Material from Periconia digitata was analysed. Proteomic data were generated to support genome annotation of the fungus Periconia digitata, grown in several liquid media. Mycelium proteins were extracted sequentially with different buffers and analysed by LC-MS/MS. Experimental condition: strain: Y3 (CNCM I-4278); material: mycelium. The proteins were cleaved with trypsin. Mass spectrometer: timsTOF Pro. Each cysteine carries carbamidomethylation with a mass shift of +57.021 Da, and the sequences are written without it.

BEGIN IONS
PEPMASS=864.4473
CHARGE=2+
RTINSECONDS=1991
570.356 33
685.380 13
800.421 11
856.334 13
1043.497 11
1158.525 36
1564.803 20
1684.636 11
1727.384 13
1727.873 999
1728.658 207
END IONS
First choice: YPEPSLQLDDPINVK (prob. 0.90)
Modified residues: none
Chemical formula: C78H122N18O26
Calculated mass: 1726.8778 Da
Precursor error: +1.3 ppm
Bond coverage: 4 of 14
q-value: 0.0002
From protein: Uncharacterized protein (PDIGIT_LOCUS14585, A0A9W4XRY2)
Protein positions: 96-110
Species: Periconia digitata
Residues whose order the peaks leave open: P2-L8, P11-K15
Fragment assignments: 1727.873 precursor+ | 1158.525 b10+ | 570.356 y5+ | 1564.803 y14+ | 685.380 y6+ | 800.421 y7+ | 1043.497 b9+